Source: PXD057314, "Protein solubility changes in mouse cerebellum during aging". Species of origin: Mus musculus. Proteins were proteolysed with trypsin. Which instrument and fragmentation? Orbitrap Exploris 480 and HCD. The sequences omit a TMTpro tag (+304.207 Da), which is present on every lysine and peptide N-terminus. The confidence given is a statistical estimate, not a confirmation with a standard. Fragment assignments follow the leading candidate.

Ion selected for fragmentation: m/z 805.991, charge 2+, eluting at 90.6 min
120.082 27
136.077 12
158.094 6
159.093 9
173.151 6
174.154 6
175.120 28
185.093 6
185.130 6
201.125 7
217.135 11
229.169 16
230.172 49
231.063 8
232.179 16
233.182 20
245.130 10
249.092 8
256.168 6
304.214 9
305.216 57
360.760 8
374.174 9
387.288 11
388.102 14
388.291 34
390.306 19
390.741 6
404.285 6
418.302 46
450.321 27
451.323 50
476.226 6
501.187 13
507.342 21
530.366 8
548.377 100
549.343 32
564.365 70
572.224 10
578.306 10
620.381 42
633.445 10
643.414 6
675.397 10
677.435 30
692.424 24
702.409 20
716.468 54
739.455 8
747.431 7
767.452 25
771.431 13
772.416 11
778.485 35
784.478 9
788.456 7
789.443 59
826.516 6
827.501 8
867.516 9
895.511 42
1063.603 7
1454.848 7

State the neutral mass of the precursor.
Mass (neutral) 1609.967 Da, computed as (m/z − 1.00728) × 2.

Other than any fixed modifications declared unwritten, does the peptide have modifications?
None.

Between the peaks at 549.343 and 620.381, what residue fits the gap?
The gap amounts to 71.038; the matching residue is alanine (A) at residue mass 71.037.

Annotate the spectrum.
120.082 is immonium F, 305.216 is intact tag, 390.306 is a1, 418.302 is b1, 451.323 is y1, 530.366 is y2-H2O, 548.377 is y2, 549.343 is b2, 620.381 is b3, 716.468 is y4, 739.455 is a4, 767.452 is b4, 827.501 is y5-NH3, 867.516 is a5, 895.511 is b5, 1063.603 is b7

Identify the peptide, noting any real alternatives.
LMAFQPAPK (almost certain)

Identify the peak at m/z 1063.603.
The peak at m/z 1063.603 is assigned to b7, which represents the first 7 residues (LMAFQPA), charge 1+.

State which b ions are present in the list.
b1, b2, b3, b4, b5 and b7.